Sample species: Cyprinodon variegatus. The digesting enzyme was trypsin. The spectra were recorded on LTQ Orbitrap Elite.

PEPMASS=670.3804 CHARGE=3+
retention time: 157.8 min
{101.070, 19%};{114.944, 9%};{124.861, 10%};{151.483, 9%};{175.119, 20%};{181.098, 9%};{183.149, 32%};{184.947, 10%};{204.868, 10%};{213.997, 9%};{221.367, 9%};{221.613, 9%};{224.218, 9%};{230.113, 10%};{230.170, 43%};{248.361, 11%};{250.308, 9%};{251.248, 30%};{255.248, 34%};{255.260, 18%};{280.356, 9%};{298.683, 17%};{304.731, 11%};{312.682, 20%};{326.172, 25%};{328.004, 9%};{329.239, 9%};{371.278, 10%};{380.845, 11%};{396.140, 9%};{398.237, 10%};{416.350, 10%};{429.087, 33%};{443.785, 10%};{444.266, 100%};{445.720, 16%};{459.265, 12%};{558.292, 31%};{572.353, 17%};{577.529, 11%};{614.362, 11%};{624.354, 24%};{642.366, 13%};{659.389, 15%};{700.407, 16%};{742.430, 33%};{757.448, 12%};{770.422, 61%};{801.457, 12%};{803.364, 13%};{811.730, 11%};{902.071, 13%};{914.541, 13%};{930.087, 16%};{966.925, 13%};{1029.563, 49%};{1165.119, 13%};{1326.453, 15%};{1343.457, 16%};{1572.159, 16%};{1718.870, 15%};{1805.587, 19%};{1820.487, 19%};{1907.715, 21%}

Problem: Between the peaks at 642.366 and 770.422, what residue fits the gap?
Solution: The gap amounts to 128.056; the matching residue is glutamine (Q) at residue mass 128.059.

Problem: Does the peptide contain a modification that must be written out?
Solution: Yes (a TMT 6/10/11-plex tag on the N-terminus).

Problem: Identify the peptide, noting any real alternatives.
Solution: [+229.1629]-VDPTQPIDLTQLVNAR - 0.99

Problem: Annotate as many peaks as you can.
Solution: b(2) = 444.266 | b(5) = 770.422 | y(9) = 1029.563 | tag ion = 230.170 | a(5) = 742.430 | internal PID = 326.172 | b(4)-H2O = 624.354 | y(1) = 175.119 | imm Q = 101.070 | y(5) = 572.353 | y(6) = 700.407 | b(4) = 642.366 | y(8) = 914.541 | y(7) = 801.457 | y(4) = 459.265 | internal LVNA = 398.237 | b(1) = 329.239

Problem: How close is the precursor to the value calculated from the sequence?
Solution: The calculated value is m/z 670.3791, and the resulting error is +1.9 ppm.

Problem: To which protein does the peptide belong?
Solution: Large ribosomal subunit protein uL15m (A0A3Q2CQH4), residues 110 to 125.